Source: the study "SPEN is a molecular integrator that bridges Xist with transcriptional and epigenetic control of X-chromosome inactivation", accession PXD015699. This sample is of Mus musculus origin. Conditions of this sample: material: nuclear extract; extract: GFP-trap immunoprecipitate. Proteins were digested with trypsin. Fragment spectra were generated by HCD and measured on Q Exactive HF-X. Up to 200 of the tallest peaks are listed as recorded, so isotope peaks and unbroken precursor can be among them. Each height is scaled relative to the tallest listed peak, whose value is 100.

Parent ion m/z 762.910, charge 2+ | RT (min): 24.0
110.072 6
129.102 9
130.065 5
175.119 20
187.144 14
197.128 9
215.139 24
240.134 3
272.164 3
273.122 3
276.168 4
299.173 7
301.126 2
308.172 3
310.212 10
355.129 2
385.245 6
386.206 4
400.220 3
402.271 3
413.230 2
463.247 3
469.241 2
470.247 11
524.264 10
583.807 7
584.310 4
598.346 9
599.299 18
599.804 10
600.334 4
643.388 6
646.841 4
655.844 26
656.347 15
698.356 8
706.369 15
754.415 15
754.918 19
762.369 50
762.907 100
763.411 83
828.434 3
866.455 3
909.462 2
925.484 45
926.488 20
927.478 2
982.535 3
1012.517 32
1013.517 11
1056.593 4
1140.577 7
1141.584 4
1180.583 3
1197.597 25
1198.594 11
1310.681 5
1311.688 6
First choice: ITIGQSPTEKGHTR
Confidence: 99%
Mods: none; Elemental formula: C64H109N21O22; Theoretical neutral mass: 1523.8056 Da; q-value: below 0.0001; Protein: C-1-tetrahydrofolate synthase, cytoplasmic (Mthfd1, Q922D8); Protein positions: 544-557; Precursor neutral mass: 1523.805 Da
Peak assignments: precursor++ = 762.91, precursor++ isotope = 763.41, y8 = 925.48, y9 = 1012.52, y12++ = 655.84, y11 = 1197.60, b2 = 215.14, y8 isotope = 926.49, y1 = 175.12, y11++ = 599.30, y12++ isotope = 656.35, y13++ = 706.37, a2 = 187.14, y11 isotope = 1198.59, y9 isotope = 1013.52, y4 = 470.25, b3-H2O = 310.21, y11++ isotope = 599.80, b2-H2O = 197.13, y5 = 598.35, y10 = 1140.58, internal IGQ = 299.17, b4 = 385.25, Imm-H = 110.07, y12 isotope = 1311.69, y12 = 1310.68, internal IGQS = 386.21, b6 = 600.33, y10 isotope = 1141.58, y12-H2O++ = 646.84, y2 = 276.17, y8++ = 463.25, internal GQS = 273.12, y7 = 828.43, internal TIGQ = 400.22, y3 = 413.23, b9-H2O = 909.46, b9 = 927.48